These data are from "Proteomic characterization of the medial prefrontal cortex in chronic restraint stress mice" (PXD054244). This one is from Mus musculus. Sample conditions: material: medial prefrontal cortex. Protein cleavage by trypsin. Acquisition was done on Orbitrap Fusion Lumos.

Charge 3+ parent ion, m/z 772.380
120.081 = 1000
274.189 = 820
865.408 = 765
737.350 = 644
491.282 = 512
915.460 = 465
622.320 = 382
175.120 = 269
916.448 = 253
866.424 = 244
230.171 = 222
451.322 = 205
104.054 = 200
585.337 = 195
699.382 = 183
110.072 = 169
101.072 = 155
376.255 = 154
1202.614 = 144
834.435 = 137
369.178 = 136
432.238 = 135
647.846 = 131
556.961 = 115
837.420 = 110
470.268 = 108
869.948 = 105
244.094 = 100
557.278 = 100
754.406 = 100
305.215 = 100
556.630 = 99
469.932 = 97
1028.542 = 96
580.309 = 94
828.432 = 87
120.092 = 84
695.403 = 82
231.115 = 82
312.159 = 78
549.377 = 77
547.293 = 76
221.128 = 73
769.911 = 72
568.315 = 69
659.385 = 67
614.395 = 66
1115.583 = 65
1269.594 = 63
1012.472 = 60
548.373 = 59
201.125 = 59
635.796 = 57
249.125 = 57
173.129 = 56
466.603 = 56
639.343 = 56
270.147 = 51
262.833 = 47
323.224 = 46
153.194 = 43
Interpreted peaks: 175.120 y1; 274.189 y2; 585.337 y5; 699.382 y6; 828.432 y7; 915.460 y8; 1028.542 y9; 1115.583 y10; 1202.614 y11; 376.255 b1; 491.282 b2; 622.320 b3; 737.350 b4; 865.408 b5; 1012.472 b6; 470.268 y4-H2O; 568.315 y5-NH3; 1269.594 b9-H2O; 837.420 a5; 173.129 SI-CO internal; 201.125 SI internal; 221.128 FT-CO internal; 231.115 FT-H2O internal; 244.094 DQ internal; 249.125 FT internal; 312.159 PVD internal; 101.072 Q immonium; 104.054 M immonium; 120.081 F immonium; 305.215 tag ion
Potential peptides: {"(+304.21)-ADMDQFTSSISENPVDVR": 0.99}
Formula: C91[13C]7H156N24[15N]2O36S; Calculated mass: 2314.1072 Da; Share of listed intensity explained: 69%; Cleavages seen: 15 of 17; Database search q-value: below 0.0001; Neutral mass: 2314.118 Da; Order not fixed by the main ion series: P14-D16